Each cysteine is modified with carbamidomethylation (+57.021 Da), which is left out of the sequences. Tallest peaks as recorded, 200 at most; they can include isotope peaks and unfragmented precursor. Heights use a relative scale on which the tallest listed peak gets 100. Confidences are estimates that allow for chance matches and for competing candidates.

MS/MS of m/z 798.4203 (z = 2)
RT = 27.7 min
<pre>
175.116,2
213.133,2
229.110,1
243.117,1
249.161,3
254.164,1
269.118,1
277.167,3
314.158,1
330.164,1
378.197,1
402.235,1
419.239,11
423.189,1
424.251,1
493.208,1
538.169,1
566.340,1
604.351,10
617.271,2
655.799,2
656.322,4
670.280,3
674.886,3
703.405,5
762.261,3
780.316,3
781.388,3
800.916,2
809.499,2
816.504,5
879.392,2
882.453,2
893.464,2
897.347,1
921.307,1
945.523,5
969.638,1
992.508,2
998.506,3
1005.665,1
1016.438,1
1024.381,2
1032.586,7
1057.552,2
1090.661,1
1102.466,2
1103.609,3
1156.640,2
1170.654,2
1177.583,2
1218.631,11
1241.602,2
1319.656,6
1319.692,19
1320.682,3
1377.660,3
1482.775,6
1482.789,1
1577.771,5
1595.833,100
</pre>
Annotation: 175.116 (y1) | 249.161 (a2) | 330.164 (int. SEL) | 378.197 (b3) | 419.239 (y3) | 493.208 (b4) | 604.351 (y5) | 703.405 (y6) | 780.316 (b7) | 816.504 (y7) | 945.523 (y8) | 992.508 (b9) | 1032.586 (y9) | 1103.609 (y10) | 1177.583 (b11) | 1218.631 (y11) | 1319.692 (y12) | 1320.682 (y12 M+1) | 1482.775 (y13) | 1595.833 (precursor)
Ranked matches:
1) IYTDASELVGKPFR	0.99
Mods: none | Formula: C73H114N18O22 | Calculated monoisotopic mass: 1594.8355 Da | Error: -5.9 ppm | Intensity explained: 70% | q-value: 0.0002 | Taxon: Klebsiella pneumoniae | Neutral mass: 1594.826 Da | Order taken from the database: G10-K11, P12-F13

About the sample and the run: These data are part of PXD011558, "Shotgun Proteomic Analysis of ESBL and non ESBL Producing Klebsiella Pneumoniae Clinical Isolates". Organism(s): Klebsiella pneumoniae subsp. pneumoniae KP5-1. Shotgun proteomics of clinical Klebsiella pneumoniae isolates, comparing isolates that produce extended-spectrum beta-lactamase (ESBL) with non-producers. Digestion: trypsin. The instrument in this experiment was TripleTOF 5600.